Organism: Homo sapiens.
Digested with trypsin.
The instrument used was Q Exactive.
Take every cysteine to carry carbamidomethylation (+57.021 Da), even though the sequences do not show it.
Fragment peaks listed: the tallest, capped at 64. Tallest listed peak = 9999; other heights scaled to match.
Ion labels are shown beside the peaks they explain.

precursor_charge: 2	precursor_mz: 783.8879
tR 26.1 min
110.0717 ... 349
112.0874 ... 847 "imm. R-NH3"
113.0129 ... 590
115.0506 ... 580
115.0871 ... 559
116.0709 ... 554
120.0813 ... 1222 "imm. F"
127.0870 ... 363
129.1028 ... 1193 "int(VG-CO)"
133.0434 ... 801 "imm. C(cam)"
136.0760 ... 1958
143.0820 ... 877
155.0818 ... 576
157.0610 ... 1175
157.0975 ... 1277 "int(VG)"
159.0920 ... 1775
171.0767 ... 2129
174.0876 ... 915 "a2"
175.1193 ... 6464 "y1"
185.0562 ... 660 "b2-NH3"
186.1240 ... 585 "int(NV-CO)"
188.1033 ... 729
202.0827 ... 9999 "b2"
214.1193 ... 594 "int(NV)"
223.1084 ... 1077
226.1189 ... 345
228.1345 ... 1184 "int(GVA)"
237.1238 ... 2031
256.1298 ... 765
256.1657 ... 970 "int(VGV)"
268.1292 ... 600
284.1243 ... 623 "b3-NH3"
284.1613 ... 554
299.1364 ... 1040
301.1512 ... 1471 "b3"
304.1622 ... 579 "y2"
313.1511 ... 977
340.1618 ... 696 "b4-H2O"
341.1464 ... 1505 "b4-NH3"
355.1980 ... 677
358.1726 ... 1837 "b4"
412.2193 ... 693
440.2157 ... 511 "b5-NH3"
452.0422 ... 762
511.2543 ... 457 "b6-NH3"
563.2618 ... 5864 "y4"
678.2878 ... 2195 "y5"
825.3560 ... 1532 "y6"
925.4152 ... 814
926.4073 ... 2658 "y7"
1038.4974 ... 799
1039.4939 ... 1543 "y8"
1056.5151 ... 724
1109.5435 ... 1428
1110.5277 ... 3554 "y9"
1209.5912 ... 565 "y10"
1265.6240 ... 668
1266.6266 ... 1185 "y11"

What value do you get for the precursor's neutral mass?
It comes to 1565.761 Da, via (m/z − 1.00728) × 2.

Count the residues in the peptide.
Number of residues: 14.

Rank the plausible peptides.
SNVGVALTFN[+0.9840]CVER, 99%

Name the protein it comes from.
Cartilage intermediate layer protein 1 (CILP, O75339), residues 1109 to 1122.